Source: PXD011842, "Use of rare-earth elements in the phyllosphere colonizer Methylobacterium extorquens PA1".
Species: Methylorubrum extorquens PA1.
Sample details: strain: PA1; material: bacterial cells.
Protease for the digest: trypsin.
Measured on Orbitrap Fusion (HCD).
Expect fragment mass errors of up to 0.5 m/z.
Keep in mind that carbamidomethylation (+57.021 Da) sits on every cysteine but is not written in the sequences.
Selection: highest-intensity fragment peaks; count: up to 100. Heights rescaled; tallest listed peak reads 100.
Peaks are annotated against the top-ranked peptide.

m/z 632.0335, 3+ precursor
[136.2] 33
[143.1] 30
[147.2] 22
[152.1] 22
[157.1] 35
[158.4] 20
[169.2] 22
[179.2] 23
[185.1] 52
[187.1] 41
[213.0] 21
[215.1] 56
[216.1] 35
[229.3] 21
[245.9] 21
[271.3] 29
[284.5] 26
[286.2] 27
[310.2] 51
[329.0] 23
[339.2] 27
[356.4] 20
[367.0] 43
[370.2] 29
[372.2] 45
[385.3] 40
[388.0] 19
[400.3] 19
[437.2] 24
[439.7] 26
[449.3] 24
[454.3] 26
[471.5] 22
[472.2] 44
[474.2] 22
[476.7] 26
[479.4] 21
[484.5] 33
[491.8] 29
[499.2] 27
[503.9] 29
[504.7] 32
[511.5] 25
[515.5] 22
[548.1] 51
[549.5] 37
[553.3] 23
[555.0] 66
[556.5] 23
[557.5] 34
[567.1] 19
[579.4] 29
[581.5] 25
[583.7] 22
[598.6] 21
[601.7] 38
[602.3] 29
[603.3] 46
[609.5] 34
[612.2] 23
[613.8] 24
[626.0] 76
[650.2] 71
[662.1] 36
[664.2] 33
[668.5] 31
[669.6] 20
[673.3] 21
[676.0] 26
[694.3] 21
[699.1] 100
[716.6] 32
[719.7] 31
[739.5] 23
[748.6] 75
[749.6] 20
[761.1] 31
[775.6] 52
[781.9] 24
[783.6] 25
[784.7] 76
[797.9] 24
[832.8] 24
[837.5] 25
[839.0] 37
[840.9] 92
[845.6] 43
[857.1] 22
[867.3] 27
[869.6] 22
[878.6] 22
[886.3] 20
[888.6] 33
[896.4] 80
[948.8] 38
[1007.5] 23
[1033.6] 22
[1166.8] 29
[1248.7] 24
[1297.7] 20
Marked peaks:
m/z 147.2: y1 +K
m/z 603.3: y6
m/z 716.6: y7 +L
m/z 845.6: y8 +E
m/z 491.8: y9(2+) +H
m/z 548.1: y10(2+) +L
m/z 1166.8: y11 +A
m/z 583.7: y11(2+)
m/z 1297.7: y12 +M
m/z 699.1: y13(2+) +V
m/z 748.6: y14(2+) +V
m/z 840.9: y16(2+) +LA
m/z 215.1: b2 +LT
m/z 579.4: b6-H2O
m/z 187.1: a2
m/z 626.0: p-H2O(3+)
Candidate: LTLAVVMALHELATNAVK
Certainty: firm, 99%
Mods: none
Monoisotopic mass: 1893.0758 Da
Bond coverage: 11 of 17
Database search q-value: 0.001
Stretches of unproven order: L1-T2, L3-A4, A13-V17